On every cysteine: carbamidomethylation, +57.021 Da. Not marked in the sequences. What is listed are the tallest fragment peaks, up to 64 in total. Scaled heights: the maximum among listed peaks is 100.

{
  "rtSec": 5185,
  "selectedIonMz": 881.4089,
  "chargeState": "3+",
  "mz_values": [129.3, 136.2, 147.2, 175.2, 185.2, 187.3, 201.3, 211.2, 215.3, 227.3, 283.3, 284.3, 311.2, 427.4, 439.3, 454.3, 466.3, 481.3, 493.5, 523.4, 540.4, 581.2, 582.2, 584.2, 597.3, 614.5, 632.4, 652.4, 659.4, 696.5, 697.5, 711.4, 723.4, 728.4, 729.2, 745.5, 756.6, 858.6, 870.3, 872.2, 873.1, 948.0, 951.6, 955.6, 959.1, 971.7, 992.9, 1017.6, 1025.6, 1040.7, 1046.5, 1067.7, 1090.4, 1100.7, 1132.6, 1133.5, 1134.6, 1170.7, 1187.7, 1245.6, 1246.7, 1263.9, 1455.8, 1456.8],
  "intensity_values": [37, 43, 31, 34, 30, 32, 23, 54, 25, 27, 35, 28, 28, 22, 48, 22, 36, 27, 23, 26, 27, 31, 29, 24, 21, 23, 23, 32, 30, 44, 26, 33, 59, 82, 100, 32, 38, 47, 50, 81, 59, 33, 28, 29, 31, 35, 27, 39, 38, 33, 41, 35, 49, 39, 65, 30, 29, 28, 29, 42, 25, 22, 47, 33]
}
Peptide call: GAESTDATLNAGVPLIDFM(ox)AADSGM(ox)R, 0.99
Chemical formula: C109H176N30O42S2
Precursor error: +1.8 ppm
Matched intensity: 30%
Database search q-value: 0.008
Measured neutral mass: 2641.205 Da
Peak annotations: y1 +R at 175.2; y4 +SGM(ox) at 466.3; y5 +D at 581.2; y6 +A at 652.4; y7 +A at 723.4; y9 +FM(ox) at 1017.6; y10 +D at 1132.6; y11 +I at 1245.6; y13 +PL at 1455.8; y13++ at 728.4; y18++ at 955.6; b2 +GA at 129.3; b7 at 632.4; b13 at 1187.7; b19-H2O++ at 951.6; y10 M+1 at 1133.5; y11 M+1 at 1246.7; y13 M+1 at 1456.8

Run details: In terms of species, the sample is from Arabidopsis thaliana. Experimental condition: material: seedlings; time: 10 days old. The digestion used trypsin. Data acquired on Orbitrap Fusion. MS2 resolution: low (0.5 m/z tolerance).